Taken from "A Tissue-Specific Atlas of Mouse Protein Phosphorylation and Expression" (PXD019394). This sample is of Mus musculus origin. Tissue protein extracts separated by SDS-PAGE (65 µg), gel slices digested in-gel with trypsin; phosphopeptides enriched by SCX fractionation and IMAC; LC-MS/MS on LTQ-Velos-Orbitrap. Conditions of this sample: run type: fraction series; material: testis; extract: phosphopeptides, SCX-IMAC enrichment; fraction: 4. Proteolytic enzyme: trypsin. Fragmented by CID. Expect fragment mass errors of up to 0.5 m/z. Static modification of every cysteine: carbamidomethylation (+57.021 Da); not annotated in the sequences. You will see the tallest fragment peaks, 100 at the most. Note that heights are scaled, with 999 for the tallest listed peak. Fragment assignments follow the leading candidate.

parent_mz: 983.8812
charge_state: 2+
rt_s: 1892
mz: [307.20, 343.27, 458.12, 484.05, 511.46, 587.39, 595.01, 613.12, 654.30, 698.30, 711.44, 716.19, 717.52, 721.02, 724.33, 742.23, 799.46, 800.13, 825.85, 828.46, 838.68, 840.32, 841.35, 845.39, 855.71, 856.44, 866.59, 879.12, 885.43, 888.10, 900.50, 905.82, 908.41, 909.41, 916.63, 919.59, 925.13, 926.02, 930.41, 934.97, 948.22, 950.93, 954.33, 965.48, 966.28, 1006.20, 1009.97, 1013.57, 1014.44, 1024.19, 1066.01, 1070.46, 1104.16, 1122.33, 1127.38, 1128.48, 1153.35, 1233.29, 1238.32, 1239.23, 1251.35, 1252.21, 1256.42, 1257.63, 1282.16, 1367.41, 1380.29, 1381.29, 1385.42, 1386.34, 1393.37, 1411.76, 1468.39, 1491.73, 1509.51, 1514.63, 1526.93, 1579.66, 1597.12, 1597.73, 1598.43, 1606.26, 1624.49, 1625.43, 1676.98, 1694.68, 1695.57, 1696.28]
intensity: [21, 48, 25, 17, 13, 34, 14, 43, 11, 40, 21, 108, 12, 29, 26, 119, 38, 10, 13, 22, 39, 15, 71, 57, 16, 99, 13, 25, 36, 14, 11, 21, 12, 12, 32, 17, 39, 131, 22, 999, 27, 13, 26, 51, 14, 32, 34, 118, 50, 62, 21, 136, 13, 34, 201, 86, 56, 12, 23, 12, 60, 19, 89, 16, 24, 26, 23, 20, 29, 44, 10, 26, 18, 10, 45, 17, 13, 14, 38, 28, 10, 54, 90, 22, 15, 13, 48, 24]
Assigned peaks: 343.27 [y3]; 458.12 [y4]; 484.05 [b5-H3PO4]; 587.39 [y5]; 613.12 [b6-H3PO4]; 698.30 [y6-H2O]; 716.19 [y6]; 742.23 [b7-H3PO4]; 799.46 [b8-H3PO4]; 828.46 [y7-NH3]; 841.35 [y15++]; 845.39 [y7]; 856.44 [b9-H3PO4]; 879.12 [b8-H2O]; 905.82 [y16++]; 916.63 [y8]; 934.97 [parent-H3PO4++]; 954.33 [b9]; 1013.57 [y9]; 1014.44 [y9 13C]; 1070.46 [y10]; 1122.33 [b11]; 1127.38 [y11]; 1128.48 [y11 13C]; 1153.35 [b12-H3PO4]; 1251.35 [b12]; 1252.21 [b12 13C]; 1256.42 [y12]; 1367.41 [y13-H2O]; 1380.29 [b13]; 1381.29 [b13 13C]; 1385.42 [y13]; 1411.76 [b14-H3PO4]; 1509.51 [b14]; 1597.73 [b16-H3PO4]; 1624.49 [b15]; 1625.43 [b15 13C]; 1694.68 [b17-H3PO4]; 1695.57 [b16]
Possible peptides: {"GVES[Phospho]EEEGGPAEEEDAPR": "confident, 99%"}
Formula: C75H116N21O39P; Share of listed intensity explained: 72%; Bonds covered: 14 of 17; From protein: DNA polymerase iota (Poli, G8DM25); Position in protein: 2-19; Species: Mus musculus; Stretches of unproven order: G1-V2, S4-E5, P17-R18